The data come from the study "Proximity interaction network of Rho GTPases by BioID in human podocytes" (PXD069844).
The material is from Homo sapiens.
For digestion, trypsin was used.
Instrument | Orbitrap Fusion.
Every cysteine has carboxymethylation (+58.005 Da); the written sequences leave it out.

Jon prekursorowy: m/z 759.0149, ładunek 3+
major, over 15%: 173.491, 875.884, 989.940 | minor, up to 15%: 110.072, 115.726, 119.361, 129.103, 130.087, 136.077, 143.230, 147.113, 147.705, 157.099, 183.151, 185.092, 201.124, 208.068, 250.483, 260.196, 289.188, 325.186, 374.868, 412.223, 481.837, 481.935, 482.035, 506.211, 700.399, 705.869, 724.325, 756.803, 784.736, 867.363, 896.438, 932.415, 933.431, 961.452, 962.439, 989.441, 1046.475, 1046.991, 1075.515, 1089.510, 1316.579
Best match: SPLNICEENKQNNWEEAAK - 0.90
Monoisotopic mass: 2274.0223 Da
Precursor mass error: +0.3 ppm
Share of listed intensity explained: 31%
Bonds covered: 8 of 18
Protein: Krev interaction trapped protein 1 (KRIT1, O00522)
Protein positions: 391-409
Labelled peaks:
* 129.103 = y1-H2O
* 130.087 = y1-NH3
* 147.113 = y1
* 157.099 = a2
* 185.092 = b2
* 201.124 = y2-NH3
* 289.188 = y3
* 412.223 = b4
* 867.363 = y14-NH3²⁺
* 875.884 = y14²⁺
* 932.415 = y15²⁺
* 961.452 = y8
* 989.441 = y16²⁺
* 1089.510 = y9